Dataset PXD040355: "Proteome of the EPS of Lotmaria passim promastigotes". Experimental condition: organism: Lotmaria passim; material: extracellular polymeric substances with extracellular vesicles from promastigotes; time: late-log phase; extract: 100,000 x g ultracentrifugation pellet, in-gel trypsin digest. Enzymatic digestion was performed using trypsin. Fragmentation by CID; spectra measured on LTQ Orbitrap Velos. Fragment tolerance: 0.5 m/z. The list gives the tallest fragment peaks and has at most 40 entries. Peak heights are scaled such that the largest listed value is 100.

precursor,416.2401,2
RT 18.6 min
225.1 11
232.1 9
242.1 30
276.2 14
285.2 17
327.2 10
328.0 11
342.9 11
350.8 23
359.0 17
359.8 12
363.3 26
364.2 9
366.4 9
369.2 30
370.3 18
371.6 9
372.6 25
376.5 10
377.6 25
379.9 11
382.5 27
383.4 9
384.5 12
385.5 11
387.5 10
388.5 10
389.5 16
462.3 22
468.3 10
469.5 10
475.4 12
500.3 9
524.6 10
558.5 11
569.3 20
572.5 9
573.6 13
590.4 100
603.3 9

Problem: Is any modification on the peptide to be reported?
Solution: No modification to report.

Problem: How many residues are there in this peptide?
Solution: Its length is 7 residues.

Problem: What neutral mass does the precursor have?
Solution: By the relation M = (m/z − 1.00728) × 2, M is 830.466 Da.

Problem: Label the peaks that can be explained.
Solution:
- 225.1: b2-NH3
- 242.1: b2
- 276.2: y2
- 363.3: y3
- 364.2: y3 isotope
- 370.3: b3
- 462.3: y4
- 590.4: y5

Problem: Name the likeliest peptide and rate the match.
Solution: LQQVSTR
Match probability: 98%

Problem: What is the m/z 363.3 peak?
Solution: Identity of m/z 363.3: y3 - the last 3 residues (STR), charge 1+.